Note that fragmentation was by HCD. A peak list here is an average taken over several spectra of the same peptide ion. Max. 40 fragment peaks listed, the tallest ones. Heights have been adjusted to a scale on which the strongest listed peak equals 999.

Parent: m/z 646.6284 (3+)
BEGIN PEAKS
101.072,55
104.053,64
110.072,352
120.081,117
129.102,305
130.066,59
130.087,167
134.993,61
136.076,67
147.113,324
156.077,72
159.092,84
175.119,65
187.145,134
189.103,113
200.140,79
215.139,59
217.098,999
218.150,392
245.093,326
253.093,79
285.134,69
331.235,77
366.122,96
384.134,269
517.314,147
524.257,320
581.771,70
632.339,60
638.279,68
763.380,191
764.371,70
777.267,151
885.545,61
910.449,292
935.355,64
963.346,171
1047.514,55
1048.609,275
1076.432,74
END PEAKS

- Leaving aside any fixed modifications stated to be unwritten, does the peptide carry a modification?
  No modification to report.

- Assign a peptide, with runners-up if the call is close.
  EVMERMDHFMDWLAK
How sure: confident, 99%

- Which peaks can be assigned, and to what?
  [(104.053, "immonium M"), (110.072, "immonium H"), (120.081, "immonium F"), (129.102, "y1-H2O"), (130.087, "y1-NH3"), (147.113, "y1"), (159.092, "immonium W"), (200.140, "y2-H2O"), (218.150, "y2"), (253.093, "int. DH"), (285.134, "int. HF"), (331.235, "y3"), (384.134, "int. MDH"), (517.314, "y4"), (524.257, "y8++"), (581.771, "y9++"), (632.339, "y5"), (763.380, "y6"), (764.371, "y6 isotope"), (910.449, "y7"), (1047.514, "y8")]

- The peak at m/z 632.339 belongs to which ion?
  Assignment for m/z 632.339: y5, i.e. the last 5 residues (DWLAK), charge 1+.

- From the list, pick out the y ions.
  y1, y2, y3, y4, y5, y6, y7, y8 and y9.

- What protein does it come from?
  Formate acetyltransferase 1 (pflB, P09373), residues 475 to 489.